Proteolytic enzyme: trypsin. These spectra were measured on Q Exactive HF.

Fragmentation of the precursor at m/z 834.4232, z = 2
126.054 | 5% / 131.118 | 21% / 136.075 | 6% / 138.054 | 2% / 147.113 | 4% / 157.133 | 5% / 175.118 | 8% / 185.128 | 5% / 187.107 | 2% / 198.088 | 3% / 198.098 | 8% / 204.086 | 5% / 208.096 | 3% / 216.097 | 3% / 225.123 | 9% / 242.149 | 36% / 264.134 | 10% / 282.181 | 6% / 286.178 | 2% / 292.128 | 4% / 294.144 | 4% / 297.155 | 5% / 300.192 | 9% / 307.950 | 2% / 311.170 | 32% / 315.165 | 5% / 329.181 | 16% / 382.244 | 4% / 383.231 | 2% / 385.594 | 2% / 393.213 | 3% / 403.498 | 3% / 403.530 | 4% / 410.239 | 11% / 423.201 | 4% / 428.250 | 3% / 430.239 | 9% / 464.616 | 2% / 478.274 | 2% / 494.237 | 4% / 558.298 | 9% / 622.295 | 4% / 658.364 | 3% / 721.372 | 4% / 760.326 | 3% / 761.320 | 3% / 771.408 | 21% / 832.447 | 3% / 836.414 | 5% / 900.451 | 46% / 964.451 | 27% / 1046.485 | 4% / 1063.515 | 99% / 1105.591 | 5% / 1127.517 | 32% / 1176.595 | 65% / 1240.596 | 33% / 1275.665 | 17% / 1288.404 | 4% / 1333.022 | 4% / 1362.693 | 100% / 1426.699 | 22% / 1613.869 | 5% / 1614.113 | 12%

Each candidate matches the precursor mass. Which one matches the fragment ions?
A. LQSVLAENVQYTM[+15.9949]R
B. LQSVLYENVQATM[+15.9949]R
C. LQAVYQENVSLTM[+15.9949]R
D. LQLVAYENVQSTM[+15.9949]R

LQSVLYENVQATM[+15.9949]R, listed as B.

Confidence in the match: firm
Annotated peaks: {"immonium Y": 136.075, "y1": 175.118, "b2-NH3": 225.123, "b2": 242.149, "internal SVL-H2O": 282.181, "internal QSV-H2O": 297.155, "internal SVL": 300.192, "b3-H2O": 311.170, "internal QSV": 315.165, "b3": 329.181, "b4-H2O": 410.239, "y3": 423.201, "b4": 428.250, "y4-CH4SO": 430.239, "y4": 494.237, "y5-CH4SO": 558.298, "y5": 622.295, "y6": 721.372, "y7-CH4SO": 771.408, "y8-CH4SO": 900.451, "y8": 964.451, "y9-CH4SO": 1063.515, "y9": 1127.517, "y10-CH4SO": 1176.595, "y10": 1240.596, "y11-CH4SO": 1275.665, "y12-CH4SO": 1362.693, "y12": 1426.699}